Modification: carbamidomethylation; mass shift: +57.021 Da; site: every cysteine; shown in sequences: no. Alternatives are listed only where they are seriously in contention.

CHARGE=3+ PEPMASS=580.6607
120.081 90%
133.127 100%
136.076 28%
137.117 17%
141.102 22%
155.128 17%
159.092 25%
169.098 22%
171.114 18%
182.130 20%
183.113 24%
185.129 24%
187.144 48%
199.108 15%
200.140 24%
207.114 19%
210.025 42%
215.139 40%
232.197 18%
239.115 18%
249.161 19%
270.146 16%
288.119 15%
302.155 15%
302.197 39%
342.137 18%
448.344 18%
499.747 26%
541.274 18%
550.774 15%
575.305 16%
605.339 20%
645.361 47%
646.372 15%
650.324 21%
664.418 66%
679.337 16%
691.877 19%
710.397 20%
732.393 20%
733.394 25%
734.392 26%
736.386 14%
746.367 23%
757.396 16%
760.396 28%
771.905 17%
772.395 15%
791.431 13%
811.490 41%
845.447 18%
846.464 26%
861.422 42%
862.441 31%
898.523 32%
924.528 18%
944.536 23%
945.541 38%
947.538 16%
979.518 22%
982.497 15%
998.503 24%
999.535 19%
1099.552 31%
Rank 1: VK[Label:2H(4)]PAPDETSFSEALLK[Label:2H(4)] (prob. 0.70); alternatively something else (prob. 0.30)
Measured neutral mass: 1738.960 Da
Peak assignments: 120.08: imm(F), 133.13: y1-H2O+, 232.20: b2+, 448.34: y4+, 664.42: y6+, 811.49: y7+, 898.52: y8+

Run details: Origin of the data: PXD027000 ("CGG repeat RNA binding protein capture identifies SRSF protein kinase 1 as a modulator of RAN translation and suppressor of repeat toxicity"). Sample source (organism): Homo sapiens. Triplex SILAC HEK293T, PP7-tagged RNA baits captured with PCP-3xFLAG on M2 FLAG beads; on-bead DTT reduction and trypsin digestion; 50 cm PepMap C18 nano-LC, 180 min gradient; Orbitrap Fusion. Protein digestion was performed with trypsin. Instrument and fragmentation method: Orbitrap Fusion, HCD.